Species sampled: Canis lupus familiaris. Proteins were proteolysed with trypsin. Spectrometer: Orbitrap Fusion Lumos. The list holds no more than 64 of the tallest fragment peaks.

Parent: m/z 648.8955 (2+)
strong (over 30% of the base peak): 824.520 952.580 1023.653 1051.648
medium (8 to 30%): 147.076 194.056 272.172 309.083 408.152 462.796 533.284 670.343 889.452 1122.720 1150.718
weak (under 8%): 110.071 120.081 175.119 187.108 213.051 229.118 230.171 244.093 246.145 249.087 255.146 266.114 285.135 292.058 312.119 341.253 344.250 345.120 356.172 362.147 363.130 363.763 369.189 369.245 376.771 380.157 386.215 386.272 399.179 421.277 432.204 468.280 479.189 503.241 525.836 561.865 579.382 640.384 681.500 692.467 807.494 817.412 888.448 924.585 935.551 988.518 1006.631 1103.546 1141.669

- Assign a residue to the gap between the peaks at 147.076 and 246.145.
  The residue matching the gap of 99.069 is valine (V), residue mass 99.068.

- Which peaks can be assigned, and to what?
  y1	147.076
y2-NH3	229.118
tag ion	230.171
int. DQ	244.093
y2	246.145
b1	386.272
b6-NH3++	468.280
b3-NH3	579.382
parent-NH3++	640.384
b4-NH3	692.467
b5-NH3	807.494
b5	824.520
a6	924.585
b6-NH3	935.551
b6	952.580
a7	1023.653
b7	1051.648
a8	1122.720
b8	1150.718

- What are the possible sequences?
  [TMT6plex]-RPLIDQVVQ [98%]

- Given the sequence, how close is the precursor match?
  With a calculated m/z of 648.8955, the error comes to 0.0 ppm.

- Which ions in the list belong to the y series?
  y1 and y2.

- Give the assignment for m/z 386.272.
  That's b1 at m/z 386.272, in other words the first residue (R), charge 1+.